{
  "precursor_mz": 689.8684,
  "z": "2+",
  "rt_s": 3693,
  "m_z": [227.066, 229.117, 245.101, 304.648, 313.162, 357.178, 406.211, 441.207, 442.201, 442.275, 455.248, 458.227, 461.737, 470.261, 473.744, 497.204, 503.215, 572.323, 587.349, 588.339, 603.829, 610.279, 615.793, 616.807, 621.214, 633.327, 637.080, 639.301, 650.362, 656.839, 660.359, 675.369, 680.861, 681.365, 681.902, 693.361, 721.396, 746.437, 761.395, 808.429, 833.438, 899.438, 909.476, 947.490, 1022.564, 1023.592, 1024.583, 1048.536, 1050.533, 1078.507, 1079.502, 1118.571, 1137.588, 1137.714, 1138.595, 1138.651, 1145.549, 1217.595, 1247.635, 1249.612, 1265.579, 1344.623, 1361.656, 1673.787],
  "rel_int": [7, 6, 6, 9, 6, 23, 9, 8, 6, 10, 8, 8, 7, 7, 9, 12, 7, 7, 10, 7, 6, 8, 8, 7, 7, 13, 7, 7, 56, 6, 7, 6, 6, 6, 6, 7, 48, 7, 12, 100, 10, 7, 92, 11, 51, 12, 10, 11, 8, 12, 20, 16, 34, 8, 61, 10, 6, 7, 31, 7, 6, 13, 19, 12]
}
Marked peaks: 229.117 is int(DL), 357.178 is b3, 455.248 is y9++, 458.227 is int(QDLT), 470.261 is b4, 633.327 is y12++, 650.362 is y6, 680.861 is precursor-H2O++, 681.365 is precursor-NH3++, 721.396 is y7, 808.429 is y8, 909.476 is y9, 1022.564 is y10, 1137.588 is y11, 1247.635 is y12-H2O
Best hit: IQDLTSAGGTLFR [99%]
Modifications: none | Molecular formula: C60H99N17O20 | Calculated monoisotopic mass: 1377.7252 Da | Error: -2.2 ppm | Matched intensity: 50% | Observed mass: 1377.722 Da

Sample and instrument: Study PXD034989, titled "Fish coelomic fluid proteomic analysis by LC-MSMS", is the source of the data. The digestion used trypsin. The instrument in this experiment was timsTOF Pro.